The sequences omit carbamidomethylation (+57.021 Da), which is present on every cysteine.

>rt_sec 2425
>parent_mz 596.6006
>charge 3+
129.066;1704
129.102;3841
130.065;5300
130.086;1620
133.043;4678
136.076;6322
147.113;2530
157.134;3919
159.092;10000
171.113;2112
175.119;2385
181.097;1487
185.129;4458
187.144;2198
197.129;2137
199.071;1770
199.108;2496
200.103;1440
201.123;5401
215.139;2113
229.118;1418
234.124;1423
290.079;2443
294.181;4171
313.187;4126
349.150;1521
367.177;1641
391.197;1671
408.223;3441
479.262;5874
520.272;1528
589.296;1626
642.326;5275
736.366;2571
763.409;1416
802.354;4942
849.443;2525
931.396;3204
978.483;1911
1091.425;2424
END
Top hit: LAQPTWCECYANFK
Match probability: 0.99
Chemical formula: C80H114N20O23S2
Bonds covered: 10 of 13
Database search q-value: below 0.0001
From protein: Lipoprotein (MXAN_4900, Q1D2R6)
Species: Myxococcus xanthus
Residues the ladder does not order: L1-A2, P4-W6
What each peak is: 159.09 -> Imm-W, 136.08 -> Imm-Y, 479.26 -> y(4), 642.33 -> y(5), 802.35 -> y(6), 133.04 -> Imm-C(cam), 185.13 -> b(2), 294.18 -> y(2), 313.19 -> b(3), 157.13 -> a(2), 129.10 -> y(1)-H2O, 408.22 -> y(3), 931.40 -> y(7), 147.11 -> y(1), 199.11 -> int. PT, 290.08 -> int. CE, 1091.43 -> y(8), 171.11 -> int. PT-CO, 391.20 -> y(3)-NH3, 130.09 -> y(1)-NH3, 349.15 -> int. YAN, 181.10 -> int. PT-H2O, 200.10 -> int. AQ

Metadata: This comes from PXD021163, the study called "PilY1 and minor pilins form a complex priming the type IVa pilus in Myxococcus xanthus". Source organism: Myxococcus xanthus DK 1622. Sample conditions: strain: DK1622 derivative. Cleaved with trypsin. Instrument = Q Exactive.